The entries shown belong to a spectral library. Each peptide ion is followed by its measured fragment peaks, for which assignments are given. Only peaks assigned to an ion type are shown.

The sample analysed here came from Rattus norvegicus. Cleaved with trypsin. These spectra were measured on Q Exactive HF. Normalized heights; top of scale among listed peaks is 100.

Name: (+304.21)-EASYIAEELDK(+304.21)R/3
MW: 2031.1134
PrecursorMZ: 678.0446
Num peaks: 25
136.076 6 immonium Y
175.119 10 y1
304.213 23 y2^2+
434.256 6 b1
505.293 4 b2
590.394 2 y2-NH3
592.326 7 b3
607.421 14 y2
705.421 3 y3-NH3
727.394 3 a4
737.379 2 b4-H2O
755.389 16 b4
835.531 5 y4
868.473 10 b5
964.574 7 y5
1068.553 6 b7
1093.616 5 y6
1164.654 16 y7
1197.590 4 b8
1277.739 7 y8
1425.708 11 b10
1440.806 6 y9
1527.833 8 y10
1598.870 11 y11
2032.118 100 prec
Confidence: 99%

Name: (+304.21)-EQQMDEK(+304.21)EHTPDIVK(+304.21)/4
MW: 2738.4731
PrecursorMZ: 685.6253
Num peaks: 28
110.071 43 immonium H
213.087 15 internal PD
305.214 12 tag ion
326.171 10 internal PDI
434.257 11 b1
451.320 47 y1
550.388 38 y2
562.315 12 b2
663.472 26 y3
690.374 16 b3
778.499 15 y4
821.416 7 b4
875.551 91 y5
936.441 21 b5
976.599 12 y6
1065.480 5 b6
1497.786 28 b7
1598.831 16 a8
1626.828 100 b8
1735.893 42 a9
1763.886 55 b9
1836.940 28 a10
1846.923 13 b10-H2O
1864.934 39 b10
2059.003 18 b12-H2O
2077.014 26 b12
2190.099 5 b13
2739.469 23 prec
Confidence: 99%